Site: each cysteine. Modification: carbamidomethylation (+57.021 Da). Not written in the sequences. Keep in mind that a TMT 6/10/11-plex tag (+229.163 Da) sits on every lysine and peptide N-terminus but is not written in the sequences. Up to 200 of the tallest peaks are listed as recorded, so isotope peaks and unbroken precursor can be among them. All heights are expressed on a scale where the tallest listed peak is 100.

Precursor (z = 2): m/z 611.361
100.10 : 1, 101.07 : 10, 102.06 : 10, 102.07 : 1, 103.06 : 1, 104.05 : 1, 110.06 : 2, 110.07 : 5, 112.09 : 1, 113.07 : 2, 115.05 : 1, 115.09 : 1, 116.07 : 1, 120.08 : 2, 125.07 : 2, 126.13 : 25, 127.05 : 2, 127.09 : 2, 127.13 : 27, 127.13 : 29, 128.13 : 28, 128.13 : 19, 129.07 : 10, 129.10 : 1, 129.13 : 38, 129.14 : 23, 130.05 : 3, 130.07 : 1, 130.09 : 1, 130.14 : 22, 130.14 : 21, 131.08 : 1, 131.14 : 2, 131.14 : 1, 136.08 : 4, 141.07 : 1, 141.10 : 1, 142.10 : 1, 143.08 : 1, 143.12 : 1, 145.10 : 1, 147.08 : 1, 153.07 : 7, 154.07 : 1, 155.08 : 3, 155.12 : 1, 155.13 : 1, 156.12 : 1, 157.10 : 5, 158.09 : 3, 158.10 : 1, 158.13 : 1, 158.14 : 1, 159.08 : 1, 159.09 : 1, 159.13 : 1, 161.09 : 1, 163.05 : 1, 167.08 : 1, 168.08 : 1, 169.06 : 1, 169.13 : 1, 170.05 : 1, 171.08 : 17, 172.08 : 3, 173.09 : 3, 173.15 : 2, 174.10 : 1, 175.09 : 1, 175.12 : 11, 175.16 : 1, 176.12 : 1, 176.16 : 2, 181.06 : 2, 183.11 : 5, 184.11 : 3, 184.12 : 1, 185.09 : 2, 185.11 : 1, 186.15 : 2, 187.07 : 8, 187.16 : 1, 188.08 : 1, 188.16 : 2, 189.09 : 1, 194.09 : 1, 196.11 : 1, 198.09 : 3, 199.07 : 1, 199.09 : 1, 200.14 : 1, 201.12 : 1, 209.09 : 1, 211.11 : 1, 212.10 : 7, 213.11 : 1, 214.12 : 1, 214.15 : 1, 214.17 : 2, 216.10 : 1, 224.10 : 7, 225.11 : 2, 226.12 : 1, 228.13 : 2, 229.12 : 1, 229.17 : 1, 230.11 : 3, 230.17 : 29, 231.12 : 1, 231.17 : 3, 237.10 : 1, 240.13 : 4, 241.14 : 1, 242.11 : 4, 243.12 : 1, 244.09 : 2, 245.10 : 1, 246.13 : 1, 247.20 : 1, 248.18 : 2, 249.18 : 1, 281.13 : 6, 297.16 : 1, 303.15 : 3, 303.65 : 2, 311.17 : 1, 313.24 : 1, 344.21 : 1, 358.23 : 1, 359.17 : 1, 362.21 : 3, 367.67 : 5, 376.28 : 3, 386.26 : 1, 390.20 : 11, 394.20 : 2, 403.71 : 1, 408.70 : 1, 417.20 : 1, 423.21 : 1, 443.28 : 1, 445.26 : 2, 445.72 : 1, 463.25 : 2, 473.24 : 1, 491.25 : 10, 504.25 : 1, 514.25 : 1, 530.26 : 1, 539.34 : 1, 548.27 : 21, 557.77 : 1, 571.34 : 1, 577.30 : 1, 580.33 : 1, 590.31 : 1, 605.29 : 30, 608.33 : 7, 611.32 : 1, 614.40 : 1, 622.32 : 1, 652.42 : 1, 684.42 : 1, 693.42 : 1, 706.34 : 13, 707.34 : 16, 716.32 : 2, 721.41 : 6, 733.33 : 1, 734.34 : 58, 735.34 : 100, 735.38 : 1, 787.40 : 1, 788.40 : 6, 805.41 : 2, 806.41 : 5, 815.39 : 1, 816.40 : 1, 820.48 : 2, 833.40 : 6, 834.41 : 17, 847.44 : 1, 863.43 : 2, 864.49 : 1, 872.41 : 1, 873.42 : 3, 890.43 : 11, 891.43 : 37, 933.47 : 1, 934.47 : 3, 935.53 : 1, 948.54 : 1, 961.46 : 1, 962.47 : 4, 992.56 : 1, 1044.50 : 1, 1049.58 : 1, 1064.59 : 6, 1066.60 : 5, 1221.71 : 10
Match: GASYLVQVR 90%
Mods: only the fixed ones; Elemental formula: C52[13C]4H93N14[15N]O15; Monoisotopic mass: 1220.7080 Da; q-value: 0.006; Source protein: Ephrin type-B receptor 4 (EPHB4, P54760); Location: 500-508; Taxon: Homo sapiens; Observed mass: 1220.707 Da; Residues the ladder does not order: none
Fragment matches:
m/z 175.12: y1
m/z 614.40: y5
m/z 864.49: y7
m/z 935.53: y8
m/z 358.23: b2
m/z 445.26: b3
m/z 608.33: b4
m/z 721.41: b5
m/z 820.48: b6
m/z 948.54: b7
m/z 158.09: y1-NH3
m/z 590.31: b4-H2O
m/z 580.33: a4
m/z 693.42: a5
m/z 1221.71: prec
m/z 101.07: imm. Q
m/z 112.09: imm. R-NH3
m/z 136.08: imm. Y
m/z 230.17: cleaved tag
m/z 126.13: tag reporter
m/z 127.13: tag reporter
m/z 127.13: tag reporter
m/z 128.13: tag reporter
m/z 128.13: tag reporter
m/z 129.13: tag reporter
m/z 129.14: tag reporter
m/z 130.14: tag reporter
m/z 130.14: tag reporter
m/z 131.14: tag reporter
m/z 131.14: tag reporter
m/z 102.07: imm. Q 13C
m/z 176.12: y1 13C
m/z 231.17: cleaved tag 13C

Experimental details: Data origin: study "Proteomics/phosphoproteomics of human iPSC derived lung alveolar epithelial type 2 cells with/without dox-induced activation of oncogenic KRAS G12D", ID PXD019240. Taxon: Homo sapiens. Conditions of this sample: strain: iPSC line with NKX2-1 GFP and SFTPC tdTomato reporters; material: iPSC-derived alveolar epithelial type 2 cells; genotype: doxycycline-inducible KRAS G12D in AAVS1; extract: whole proteome; tmt mix: doxycycline vs vehicle. enzyme=trypsin. MS/MS acquired on Q Exactive HF-X. The software merged each recognised isotope cluster into one peak at charge 1.